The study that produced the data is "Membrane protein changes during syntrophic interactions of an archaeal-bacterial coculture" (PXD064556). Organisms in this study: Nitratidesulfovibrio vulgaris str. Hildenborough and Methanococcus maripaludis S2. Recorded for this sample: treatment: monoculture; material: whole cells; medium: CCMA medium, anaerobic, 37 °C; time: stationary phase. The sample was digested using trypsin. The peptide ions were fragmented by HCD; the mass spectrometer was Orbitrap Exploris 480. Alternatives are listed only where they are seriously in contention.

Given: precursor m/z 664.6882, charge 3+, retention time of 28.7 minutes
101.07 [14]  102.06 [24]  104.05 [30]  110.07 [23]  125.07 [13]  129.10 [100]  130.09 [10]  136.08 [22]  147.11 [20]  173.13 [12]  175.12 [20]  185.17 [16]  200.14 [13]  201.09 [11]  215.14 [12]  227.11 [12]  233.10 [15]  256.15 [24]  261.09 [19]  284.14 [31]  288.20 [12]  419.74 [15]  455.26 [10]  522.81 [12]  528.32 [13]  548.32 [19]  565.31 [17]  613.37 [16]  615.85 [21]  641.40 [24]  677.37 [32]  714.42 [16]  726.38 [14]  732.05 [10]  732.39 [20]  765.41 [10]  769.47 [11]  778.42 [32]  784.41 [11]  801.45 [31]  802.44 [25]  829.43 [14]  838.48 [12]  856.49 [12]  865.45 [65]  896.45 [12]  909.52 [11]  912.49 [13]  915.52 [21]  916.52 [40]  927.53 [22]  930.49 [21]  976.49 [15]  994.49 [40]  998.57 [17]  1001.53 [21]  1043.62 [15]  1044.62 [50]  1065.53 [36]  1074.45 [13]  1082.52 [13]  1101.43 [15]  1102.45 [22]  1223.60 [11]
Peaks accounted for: y1+ +R at 175.12 | y2+ +L at 288.20 | y4+ +M[Oxidation]L at 548.32 | y5+ +E at 677.37 | y6+ +T at 778.42 | y7+ +S at 865.45 | y8+ +E at 994.49 | y9+ +A at 1065.53 | y11+ +SA at 1223.60 | b5+ at 528.32 | b6+ +I at 641.40 | b7+ +Q at 769.47 | b8+ +S at 856.49 | b9+ +A at 927.53 | b10+ +A at 998.57 | y5-CH4SO+ at 613.37 | y6-CH4SO+ at 714.42 | y7-CH4SO+ at 801.45 | y8-CH4SO+ at 930.49 | y9-CH4SO+ at 1001.53 | b5-NH3++ at 256.15 | b8-H2O+ at 838.48 | b8-H2O++ at 419.74 | b9-H2O+ at 909.52 | b9-H2O++ at 455.26 | imm. Q at 101.07 | imm. E at 102.06 | imm. M at 104.05
Candidate sequences:
1. VKTQAIQSAAESTEM[Oxidation]LLR [0.99]
PTMs: oxidation on M15
Chemical formula: C83H146N24O30S
Theoretical neutral mass: 1991.0357 Da
Mass error: +3.5 ppm
Share of listed intensity explained: 46%
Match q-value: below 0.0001
Neutral mass: 1991.043 Da
Residues whose order the peaks leave open: V1-A5, M15-L16